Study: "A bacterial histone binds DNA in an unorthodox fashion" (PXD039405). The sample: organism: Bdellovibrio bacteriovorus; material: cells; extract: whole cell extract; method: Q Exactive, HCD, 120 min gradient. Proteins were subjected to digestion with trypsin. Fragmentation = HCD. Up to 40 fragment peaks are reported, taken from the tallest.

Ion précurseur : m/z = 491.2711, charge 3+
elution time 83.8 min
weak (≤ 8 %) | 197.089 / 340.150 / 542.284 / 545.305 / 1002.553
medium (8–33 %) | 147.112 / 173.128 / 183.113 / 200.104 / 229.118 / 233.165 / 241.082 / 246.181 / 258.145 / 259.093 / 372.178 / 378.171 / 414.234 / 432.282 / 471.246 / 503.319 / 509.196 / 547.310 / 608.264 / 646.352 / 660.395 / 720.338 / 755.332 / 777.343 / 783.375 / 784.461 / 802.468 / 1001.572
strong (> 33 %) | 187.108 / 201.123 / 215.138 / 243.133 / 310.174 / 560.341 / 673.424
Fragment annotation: 147.112 y(1); 246.181 y(2); 432.282 y(3); 503.319 y(4); 560.341 y(5); 673.424 y(6); 802.468 y(7); 1001.572 y(9); 243.133 b(2); 372.178 b(3); 471.246 b(4); 542.284 b(5); 784.461 y(7)-H2O; 215.138 a(2); 200.104 internal-AQ; 201.123 internal-EV-CO; 229.118 internal-EV; 241.082 internal-EE-H2O; 258.145 internal-AK[+58.0055]; 259.093 internal-EE; 414.234 internal-GAK[+58.0055]V
Call: LEEVAQELGAK[+58.0055]VK, more likely than not
Precursor neutral mass: 1470.791 Da